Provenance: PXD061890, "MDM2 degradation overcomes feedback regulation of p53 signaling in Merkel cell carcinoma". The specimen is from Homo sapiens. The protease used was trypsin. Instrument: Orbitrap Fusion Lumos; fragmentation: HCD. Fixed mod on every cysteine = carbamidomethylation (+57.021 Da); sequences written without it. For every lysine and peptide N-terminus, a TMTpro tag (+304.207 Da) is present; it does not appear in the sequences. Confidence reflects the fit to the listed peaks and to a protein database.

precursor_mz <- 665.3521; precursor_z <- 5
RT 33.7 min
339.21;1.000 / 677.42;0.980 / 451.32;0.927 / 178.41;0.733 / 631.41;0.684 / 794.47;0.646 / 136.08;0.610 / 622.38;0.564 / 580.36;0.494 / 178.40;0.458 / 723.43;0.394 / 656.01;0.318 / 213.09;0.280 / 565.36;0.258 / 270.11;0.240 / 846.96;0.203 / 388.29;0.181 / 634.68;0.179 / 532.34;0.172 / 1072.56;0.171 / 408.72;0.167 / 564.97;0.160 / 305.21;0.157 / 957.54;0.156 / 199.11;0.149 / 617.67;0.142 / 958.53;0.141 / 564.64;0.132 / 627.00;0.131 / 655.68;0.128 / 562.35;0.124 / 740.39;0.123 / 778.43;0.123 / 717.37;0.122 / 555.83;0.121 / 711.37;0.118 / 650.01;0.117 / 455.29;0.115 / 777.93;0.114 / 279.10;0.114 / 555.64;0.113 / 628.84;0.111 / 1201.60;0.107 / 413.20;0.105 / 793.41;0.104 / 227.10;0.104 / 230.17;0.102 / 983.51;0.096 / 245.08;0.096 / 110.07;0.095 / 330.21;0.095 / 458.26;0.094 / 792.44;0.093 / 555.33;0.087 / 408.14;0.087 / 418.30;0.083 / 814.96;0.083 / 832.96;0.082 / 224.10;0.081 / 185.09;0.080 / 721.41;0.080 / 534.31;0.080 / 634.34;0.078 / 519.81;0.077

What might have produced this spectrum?
GKDEAM[Oxidation]AIGGHWSPSLDGPDPEK
Match confidence: firm, 99%

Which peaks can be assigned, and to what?
110.07 imm H, 270.11 DGP internal, 305.21 intact tag, 330.21 y3-H2O++, 339.21 y3++, 413.20 PSLD internal, 451.32 y1, 455.29 b3++, 519.81 b4++, 555.33 b5++, 562.35 y2-H2O, 564.64 b11+++, 564.97 b11+++ isotope, 580.36 y2, 628.84 b6++, 655.68 b13+++, 677.42 y3, 777.93 b10++, 778.43 b10++ isotope, 792.44 y4

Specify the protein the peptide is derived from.
Cell division cycle and apoptosis regulator protein 1 (CCAR1, Q8IX12), residues 493 to 515.

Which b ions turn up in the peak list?
b3, b4, b5, b6, b10, b11 and b13.

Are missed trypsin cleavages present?
The sequence shows 1: after K2.

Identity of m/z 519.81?
m/z 519.81 is b4++: the first 4 residues (GKDE), charge 2+.